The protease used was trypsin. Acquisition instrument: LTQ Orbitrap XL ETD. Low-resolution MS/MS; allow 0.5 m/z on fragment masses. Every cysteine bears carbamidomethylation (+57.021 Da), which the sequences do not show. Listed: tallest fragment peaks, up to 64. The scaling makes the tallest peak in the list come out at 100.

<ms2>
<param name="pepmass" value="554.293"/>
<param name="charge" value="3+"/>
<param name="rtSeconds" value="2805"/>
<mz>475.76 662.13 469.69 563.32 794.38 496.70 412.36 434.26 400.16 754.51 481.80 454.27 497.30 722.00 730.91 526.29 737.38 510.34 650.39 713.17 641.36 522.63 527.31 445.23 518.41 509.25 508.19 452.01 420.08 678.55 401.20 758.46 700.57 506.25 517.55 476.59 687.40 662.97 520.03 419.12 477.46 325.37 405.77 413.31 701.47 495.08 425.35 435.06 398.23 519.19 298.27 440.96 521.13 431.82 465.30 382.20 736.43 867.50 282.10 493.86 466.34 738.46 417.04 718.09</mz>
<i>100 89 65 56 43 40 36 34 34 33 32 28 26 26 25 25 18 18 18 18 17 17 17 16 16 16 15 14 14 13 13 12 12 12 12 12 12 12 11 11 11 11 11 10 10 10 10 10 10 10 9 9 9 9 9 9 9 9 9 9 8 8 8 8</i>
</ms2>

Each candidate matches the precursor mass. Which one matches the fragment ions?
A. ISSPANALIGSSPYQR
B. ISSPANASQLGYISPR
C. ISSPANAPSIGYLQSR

A

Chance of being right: 99%
Explained peaks: b9²⁺ (434.26); y4 (563.32); b7 (641.36); y5 (650.39); y13²⁺ (687.40); y14²⁺ (730.91); y6 (737.38); y6 M+1 (738.46); b8 (754.51); y7 (794.38); b9 (867.50)